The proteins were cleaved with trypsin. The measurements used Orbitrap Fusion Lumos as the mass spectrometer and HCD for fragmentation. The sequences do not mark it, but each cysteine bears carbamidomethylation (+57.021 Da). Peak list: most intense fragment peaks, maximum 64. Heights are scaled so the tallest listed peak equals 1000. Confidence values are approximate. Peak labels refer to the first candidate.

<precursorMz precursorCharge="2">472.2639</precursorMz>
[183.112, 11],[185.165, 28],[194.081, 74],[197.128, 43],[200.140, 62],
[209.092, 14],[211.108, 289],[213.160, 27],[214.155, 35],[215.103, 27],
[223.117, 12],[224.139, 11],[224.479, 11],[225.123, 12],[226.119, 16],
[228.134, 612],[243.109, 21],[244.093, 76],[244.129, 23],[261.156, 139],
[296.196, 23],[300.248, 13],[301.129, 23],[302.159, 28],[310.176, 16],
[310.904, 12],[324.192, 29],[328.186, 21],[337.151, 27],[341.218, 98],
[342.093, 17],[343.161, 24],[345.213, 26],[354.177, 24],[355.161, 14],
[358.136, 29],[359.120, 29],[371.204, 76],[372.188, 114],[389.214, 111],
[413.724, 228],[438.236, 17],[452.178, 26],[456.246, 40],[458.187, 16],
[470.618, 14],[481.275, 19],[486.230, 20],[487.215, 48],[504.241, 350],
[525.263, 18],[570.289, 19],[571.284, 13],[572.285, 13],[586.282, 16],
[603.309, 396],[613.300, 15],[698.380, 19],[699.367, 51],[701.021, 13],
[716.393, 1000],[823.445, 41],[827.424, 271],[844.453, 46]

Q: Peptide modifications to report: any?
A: No, there is none to report.

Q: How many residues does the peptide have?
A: The peptide has 8 residues.

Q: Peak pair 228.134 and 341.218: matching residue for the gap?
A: The gap comes to 113.084. The residue that fits is leucine or isoleucine (L/I), residue mass 113.084.

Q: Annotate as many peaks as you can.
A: 261.156 is y2, 389.214 is y3, 504.241 is y4, 603.309 is y5, 302.159 is y5 2+, 716.393 is y6, 844.453 is y7, 228.134 is b2, 341.218 is b3, 244.129 is y2-NH3, 371.204 is y3-H2O, 372.188 is y3-NH3, 486.230 is y4-H2O, 487.215 is y4-NH3, 586.282 is y5-NH3, 698.380 is y6-H2O, 699.367 is y6-NH3, 827.424 is y7-NH3, 413.724 is y7-H2O 2+, 211.108 is b2-NH3, 324.192 is b3-NH3, 200.140 is a2, 185.165 is internal-LV-CO, 213.160 is internal-LV, 215.103 is internal-VD, 243.109 is internal-QN, 244.093 is internal-DQ, 328.186 is internal-LVD, 343.161 is internal-VDQ, 358.136 is internal-DQN, 456.246 is internal-QLVD

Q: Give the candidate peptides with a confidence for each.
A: VQLVDQNK [0.99]

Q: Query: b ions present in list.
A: b2 and b3.